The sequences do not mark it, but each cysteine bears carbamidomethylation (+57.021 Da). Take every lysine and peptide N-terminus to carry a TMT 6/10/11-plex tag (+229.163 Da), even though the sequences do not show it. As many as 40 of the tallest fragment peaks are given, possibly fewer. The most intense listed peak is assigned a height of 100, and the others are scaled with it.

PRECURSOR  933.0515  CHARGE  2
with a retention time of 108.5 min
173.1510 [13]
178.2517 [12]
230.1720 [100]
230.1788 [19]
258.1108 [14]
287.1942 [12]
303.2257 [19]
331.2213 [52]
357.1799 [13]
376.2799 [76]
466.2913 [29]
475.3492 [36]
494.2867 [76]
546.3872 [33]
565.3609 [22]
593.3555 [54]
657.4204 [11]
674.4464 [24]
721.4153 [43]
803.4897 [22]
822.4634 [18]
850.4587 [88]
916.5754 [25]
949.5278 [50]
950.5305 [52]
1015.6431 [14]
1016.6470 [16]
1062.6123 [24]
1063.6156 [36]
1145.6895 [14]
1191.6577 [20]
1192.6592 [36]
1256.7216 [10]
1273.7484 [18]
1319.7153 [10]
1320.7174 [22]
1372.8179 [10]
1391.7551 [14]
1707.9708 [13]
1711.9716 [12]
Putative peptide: TYVQEVLEQAVK, 99%
Modifications: only the fixed ones
Elemental formula: C79[13C]8H143N17[15N]2O25
Error: +9.3 ppm
Explained intensity: 80%
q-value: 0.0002
Taxon: Desulfitobacterium hafniense
Measured neutral mass: 1864.088 Da
Order taken from the database: none
Assignments:
  230.17 intact tag
  258.11 internal QE
  303.23 a1
  331.22 b1
  357.18 internal VQE
  376.28 y1
  466.29 a2
  475.35 y2
  494.29 b2
  546.39 y3
  565.36 a3
  593.36 b3
  657.42 y4-NH3
  674.45 y4
  721.42 b4
  803.49 y5
  822.46 a5
  850.46 b5
  916.58 y6
  949.53 b6
  950.53 b6 isotope
  1015.64 y7
  1016.65 y7 isotope
  1062.61 b7
  1191.66 b8
  1319.72 b9

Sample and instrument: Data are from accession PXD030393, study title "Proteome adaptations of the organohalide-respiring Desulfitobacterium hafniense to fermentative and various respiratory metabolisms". The material is from Desulfitobacterium hafniense DCB-2. Experimental condition: strain: DCB-2; material: cells; extract: OFF-Gel peptide fraction; fraction: 02. Proteins were digested with trypsin. Data were collected with HCD fragmentation on Orbitrap Fusion Lumos.